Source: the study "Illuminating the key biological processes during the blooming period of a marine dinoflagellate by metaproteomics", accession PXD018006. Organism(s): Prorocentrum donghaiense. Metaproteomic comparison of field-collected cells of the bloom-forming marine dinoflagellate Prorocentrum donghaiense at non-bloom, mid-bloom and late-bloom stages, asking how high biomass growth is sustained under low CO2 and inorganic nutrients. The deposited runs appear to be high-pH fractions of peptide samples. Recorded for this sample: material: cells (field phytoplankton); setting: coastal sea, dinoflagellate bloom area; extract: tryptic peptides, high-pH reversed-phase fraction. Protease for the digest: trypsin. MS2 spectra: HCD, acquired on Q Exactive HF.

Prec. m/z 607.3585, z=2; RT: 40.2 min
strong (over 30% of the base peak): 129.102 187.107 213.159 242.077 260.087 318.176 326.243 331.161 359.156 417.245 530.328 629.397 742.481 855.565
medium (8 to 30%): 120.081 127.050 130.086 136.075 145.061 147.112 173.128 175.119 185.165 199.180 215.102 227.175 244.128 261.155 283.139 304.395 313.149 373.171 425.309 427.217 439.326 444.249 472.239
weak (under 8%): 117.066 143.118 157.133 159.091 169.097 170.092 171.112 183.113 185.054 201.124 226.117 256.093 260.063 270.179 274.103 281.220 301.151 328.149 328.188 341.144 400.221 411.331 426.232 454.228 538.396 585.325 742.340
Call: GTDVVIVLVGNK
Probability: 99%
Close rivals: nothing close
Formula: C54H96N14O17 | Monoisotopic mass: 1212.7078 Da | Share of listed intensity explained: 40% | From protein: Uncharacterized protein (PCOR1329_LOCUS39044, A0ABN9TH65) | Residues whose order the peaks leave open: G1-D3
Ions assigned:
129.102 → y1-H2O
130.086 → y1-NH3
147.112 → y1
244.128 → y2-NH3
256.093 → b3-H2O
261.155 → y2
270.179 → int. LVG
274.103 → b3
301.151 → y3-NH3
318.176 → y3
326.243 → int. IVL
373.171 → b4
400.221 → y4-NH3
417.245 → y4
425.309 → int. VIVL
454.228 → b5-H2O
472.239 → b5
530.328 → y5
585.325 → b6
629.397 → y6
742.481 → y7